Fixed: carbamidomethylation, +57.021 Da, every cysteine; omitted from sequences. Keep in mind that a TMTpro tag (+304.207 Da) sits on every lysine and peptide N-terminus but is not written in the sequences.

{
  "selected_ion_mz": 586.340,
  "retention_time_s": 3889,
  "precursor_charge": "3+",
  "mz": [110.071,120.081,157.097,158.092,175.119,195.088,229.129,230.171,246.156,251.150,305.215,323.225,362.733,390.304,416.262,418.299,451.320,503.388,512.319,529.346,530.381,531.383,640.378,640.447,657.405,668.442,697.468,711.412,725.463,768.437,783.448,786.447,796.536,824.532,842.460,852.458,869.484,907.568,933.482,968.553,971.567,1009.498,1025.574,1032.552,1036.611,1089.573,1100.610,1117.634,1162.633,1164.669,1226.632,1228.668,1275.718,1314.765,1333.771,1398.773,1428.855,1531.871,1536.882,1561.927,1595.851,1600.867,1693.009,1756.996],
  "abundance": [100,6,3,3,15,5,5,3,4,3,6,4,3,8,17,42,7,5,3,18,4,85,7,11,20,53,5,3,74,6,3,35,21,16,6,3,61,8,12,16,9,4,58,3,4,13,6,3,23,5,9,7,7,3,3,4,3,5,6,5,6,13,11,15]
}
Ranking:
  LLHGVM[Oxidation]EQLGIAR (prob. 99%)
PTMs: oxidation on M6
Molecular formula: C71[13C]7H134N20[15N]2O21S
Explained intensity: 89%
Neutral mass: 1755.998 Da
Matched peaks:
mz,ion
110.071,immonium H
157.097,internal GV
158.092,y1-17
175.119,y1
195.088,internal HG
229.129,y2-17
246.156,y2
251.150,internal LH
305.215,intact tag
390.304,a1
416.262,y4
418.299,b1
503.388,a2
512.319,y5-17
529.346,y5
531.383,b2
640.378,y6-17
640.447,a3
657.405,y6
668.442,b3
697.468,a4
725.463,b4
768.437,y7-18
786.447,y7
796.536,a5
824.532,b5
869.484,y8-64
907.568,b6-64
933.482,y8
968.553,y9-64
971.567,b6
1025.574,y10-64
1032.552,y9
1036.611,b7-64
1089.573,y10
1100.610,b7
1162.633,y11-64
1164.669,b8-64
1226.632,y11
1228.668,b8
1275.718,y12-64
1398.773,b10
1756.996,precursor

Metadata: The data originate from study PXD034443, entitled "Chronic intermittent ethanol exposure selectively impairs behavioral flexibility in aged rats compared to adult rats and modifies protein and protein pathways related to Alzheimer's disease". The origin of the sample is Rattus norvegicus. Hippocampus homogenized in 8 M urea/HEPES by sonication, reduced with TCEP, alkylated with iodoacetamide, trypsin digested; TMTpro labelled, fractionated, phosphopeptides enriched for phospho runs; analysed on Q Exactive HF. Conditions of this sample: material: hippocampus; time: young adult (8 weeks old at start); tmt mix: ethanol gavage and water gavage rats; fraction: 14. Cleavage enzyme: trypsin. The spectra were recorded on Q Exactive HF.